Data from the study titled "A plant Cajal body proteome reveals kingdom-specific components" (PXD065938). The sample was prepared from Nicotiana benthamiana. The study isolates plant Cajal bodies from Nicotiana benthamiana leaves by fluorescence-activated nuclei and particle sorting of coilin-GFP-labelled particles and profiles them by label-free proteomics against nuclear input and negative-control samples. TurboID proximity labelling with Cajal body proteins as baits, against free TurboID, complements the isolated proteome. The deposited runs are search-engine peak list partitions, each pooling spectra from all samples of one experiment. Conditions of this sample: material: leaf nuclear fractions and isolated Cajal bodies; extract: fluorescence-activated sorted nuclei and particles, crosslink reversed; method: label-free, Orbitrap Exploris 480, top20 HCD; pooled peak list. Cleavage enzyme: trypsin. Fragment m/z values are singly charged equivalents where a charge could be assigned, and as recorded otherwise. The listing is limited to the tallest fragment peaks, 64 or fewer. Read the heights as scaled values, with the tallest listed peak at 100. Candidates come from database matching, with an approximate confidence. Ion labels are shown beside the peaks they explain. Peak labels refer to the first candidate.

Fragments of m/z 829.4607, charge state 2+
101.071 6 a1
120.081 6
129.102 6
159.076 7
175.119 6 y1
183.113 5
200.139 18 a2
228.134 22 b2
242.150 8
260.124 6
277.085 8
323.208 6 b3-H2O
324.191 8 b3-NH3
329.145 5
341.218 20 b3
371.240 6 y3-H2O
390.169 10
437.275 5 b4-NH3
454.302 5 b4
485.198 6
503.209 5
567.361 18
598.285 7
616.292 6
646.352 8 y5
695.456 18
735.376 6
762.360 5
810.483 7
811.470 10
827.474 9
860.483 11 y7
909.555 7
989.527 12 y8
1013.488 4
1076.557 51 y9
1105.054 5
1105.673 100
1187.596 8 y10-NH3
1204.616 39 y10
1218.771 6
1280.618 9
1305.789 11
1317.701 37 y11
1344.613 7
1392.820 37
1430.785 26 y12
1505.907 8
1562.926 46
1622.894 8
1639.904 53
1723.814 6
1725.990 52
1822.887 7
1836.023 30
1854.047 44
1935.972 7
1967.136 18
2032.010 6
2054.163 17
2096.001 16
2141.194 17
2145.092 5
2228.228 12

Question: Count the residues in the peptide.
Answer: The peptide is 14 residues long.

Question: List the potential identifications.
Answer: QVILQSETIQELTR
Estimated confidence: near certain, 99%
Also possible: none found

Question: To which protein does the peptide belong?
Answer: Nuclear-pore anchor (LOC104243124, A0A1U7XX72, Nicotiana sylvestris), residues 1083 to 1096 (other genes whose proteins hold it: 4).

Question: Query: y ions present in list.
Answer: y1, y5, y7, y8, y9, y10, y11 and y12.

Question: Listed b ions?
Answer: b2, b3 and b4.

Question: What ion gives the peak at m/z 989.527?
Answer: m/z 989.527 is assigned as y8, that is, the last 8 residues (ETIQELTR), charge 1+.